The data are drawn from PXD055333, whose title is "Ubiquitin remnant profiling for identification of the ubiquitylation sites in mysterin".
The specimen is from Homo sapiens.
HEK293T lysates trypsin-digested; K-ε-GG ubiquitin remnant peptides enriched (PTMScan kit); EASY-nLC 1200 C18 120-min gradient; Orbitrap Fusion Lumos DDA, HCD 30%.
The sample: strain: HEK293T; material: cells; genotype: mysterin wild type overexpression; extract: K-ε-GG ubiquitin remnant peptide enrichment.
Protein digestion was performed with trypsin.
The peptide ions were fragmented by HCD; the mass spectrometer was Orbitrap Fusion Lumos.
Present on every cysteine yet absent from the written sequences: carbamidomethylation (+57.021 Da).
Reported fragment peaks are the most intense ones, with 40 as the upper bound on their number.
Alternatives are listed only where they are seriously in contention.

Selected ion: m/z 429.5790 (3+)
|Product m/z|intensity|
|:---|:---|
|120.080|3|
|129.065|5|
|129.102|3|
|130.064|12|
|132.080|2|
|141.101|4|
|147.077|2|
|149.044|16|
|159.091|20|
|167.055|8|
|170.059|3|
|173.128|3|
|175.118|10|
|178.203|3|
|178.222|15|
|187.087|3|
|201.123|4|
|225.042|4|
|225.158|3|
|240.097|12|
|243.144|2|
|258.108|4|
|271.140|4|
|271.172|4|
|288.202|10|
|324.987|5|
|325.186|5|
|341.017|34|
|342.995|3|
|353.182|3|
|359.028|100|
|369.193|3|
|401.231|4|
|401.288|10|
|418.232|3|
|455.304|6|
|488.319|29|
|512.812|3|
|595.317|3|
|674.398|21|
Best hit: EQIK[GG]WSLLR (confidence 0.99)
Monoisotopic mass: 1285.7143 Da
Error: +0.7 ppm
Protein match: Coatomer subunit zeta-1 (COPZ1, P61923)
Residues: 169-177
Observed mass: 1285.715 Da
Order taken from the database: E1-Q2, I3-K4
Fragment ions: {"immonium W": 159.09, "y1": 175.12, "b2-H2O": 240.10, "b2": 258.11, "y2-NH3": 271.17, "y2": 288.20, "b3-H2O": 353.18, "y3": 401.29, "y4": 488.32, "b4-H2O": 595.32, "y5": 674.40}